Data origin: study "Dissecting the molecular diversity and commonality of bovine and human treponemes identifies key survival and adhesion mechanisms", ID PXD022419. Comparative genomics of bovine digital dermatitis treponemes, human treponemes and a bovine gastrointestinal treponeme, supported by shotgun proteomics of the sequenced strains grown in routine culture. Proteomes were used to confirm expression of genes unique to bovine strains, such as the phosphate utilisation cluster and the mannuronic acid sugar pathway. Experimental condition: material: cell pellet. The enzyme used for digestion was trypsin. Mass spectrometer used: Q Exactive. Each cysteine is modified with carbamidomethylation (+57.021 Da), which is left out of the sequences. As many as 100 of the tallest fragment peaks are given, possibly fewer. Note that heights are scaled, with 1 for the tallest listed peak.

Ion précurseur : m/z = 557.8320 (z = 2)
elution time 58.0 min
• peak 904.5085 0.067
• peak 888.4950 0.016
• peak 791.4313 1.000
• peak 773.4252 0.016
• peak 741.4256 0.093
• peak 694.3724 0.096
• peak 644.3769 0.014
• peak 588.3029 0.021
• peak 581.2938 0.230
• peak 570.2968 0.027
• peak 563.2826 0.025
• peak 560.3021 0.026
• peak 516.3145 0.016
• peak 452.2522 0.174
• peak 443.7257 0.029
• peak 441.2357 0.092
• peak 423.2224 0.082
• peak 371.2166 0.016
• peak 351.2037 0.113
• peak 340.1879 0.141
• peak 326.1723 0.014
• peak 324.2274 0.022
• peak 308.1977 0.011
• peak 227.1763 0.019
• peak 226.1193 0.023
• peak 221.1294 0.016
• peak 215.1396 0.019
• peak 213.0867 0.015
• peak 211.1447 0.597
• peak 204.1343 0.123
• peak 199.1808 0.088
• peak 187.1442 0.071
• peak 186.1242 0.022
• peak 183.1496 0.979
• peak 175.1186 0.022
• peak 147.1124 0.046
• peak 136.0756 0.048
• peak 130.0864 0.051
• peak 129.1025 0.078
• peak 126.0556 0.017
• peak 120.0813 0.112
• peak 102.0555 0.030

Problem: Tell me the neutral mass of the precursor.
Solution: First m/z − 1.00728, then × 2: 1113.649 Da.

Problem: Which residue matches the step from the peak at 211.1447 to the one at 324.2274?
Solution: The residue matching the gap of 113.0827 is leucine or isoleucine (L/I), residue mass 113.0841.

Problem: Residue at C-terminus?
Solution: Lysine (K)

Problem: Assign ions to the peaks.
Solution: [(147.1124, "y(1)"), (204.1343, "y(2)"), (351.2037, "y(3)"), (452.2522, "y(4)"), (581.2938, "y(5)"), (694.3724, "y(6)"), (791.4313, "y(7)"), (904.5085, "y(8)"), (211.1447, "b(2)"), (324.2274, "b(3)"), (129.1025, "y(1)-H2O"), (130.0864, "y(1)-NH3"), (186.1242, "y(2)-H2O"), (563.2826, "y(5)-H2O"), (773.4252, "y(7)-H2O"), (183.1496, "a(2)"), (308.1977, "int(PLP)"), (340.1879, "int(PIE)"), (441.2357, "int(PIET)"), (588.3029, "int(PIETF)"), (102.0555, "immonium E"), (120.0813, "immonium F")]

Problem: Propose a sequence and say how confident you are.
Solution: LPLPIETFGK
Estimated confidence: 99%
Competing matches: none
Likely interfering peptide: LLFPQVIER, 2+, precursor 557.84. Ions: y(1) 175.1186, b(2) 227.1763, y(4) 516.3145, y(5) 644.3769, y(6) 741.4256, y(7) 888.4950